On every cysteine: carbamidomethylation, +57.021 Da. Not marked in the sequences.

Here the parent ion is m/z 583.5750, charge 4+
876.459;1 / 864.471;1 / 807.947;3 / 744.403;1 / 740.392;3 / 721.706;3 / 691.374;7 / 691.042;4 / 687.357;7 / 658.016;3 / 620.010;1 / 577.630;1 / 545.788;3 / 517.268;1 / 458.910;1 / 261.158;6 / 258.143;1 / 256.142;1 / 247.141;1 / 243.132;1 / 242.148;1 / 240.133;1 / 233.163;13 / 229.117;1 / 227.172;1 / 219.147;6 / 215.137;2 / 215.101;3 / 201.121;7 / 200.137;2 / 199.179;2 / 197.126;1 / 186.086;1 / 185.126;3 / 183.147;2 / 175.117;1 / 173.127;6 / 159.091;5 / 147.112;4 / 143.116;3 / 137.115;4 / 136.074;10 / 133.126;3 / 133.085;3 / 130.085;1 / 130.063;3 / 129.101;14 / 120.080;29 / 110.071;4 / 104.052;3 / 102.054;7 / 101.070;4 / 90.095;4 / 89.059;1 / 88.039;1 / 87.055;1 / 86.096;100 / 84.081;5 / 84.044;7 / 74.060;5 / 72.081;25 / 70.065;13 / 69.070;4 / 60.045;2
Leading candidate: IFVDIEKLPWSKAWELTQK
How sure: 90%
Modifications: none
Molecular formula: C112H171N25O29
Monoisotopic mass: 2330.2675 Da
Mass error: +1.5 ppm
Matched intensity: 79%
Cleavages seen: 6 of 18
Protein match: Glycogen phosphorylase, liver form (PYGL, P06737)
Residues: 353-371
Neutral mass: 2330.271 Da
Marked peaks:
* 147.11 = y1
* 74.06 = y1^2
* 545.79 = y9^2
* 687.36 = y11^2
* 807.95 = y13^2
* 658.02 = y16^3
* 691.04 = y17^3
* 261.16 = b2
* 129.10 = y1-H2O
* 130.09 = y1-NH3
* 258.14 = y2-NH3
* 233.16 = a2
* 197.13 = int(LT-H2O)
* 200.14 = int(KA)
* 201.12 = int(DI-CO)
* 215.10 = int(VD)
* 215.14 = int(LT)
* 219.15 = int(FV-CO)
* 229.12 = int(DI)
* 243.13 = int(IE)
* 247.14 = int(FV)
* 60.05 = imm S
* 70.07 = imm P
* 72.08 = imm V
* 84.04 = imm E-H2O
* 84.08 = imm K-NH3
* 86.10 = imm L/I
* 88.04 = imm D
* 101.07 = imm Q
* 102.05 = imm E
* 120.08 = imm F
* 159.09 = imm W
* 691.37 = y17^3 iso1

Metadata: Sample: Homo sapiens. Conditions of this sample: strain: U2OS; material: cells; method: SILAC labelling, Q Exactive. Proteolytic enzyme: trypsin. Fragmented using HCD.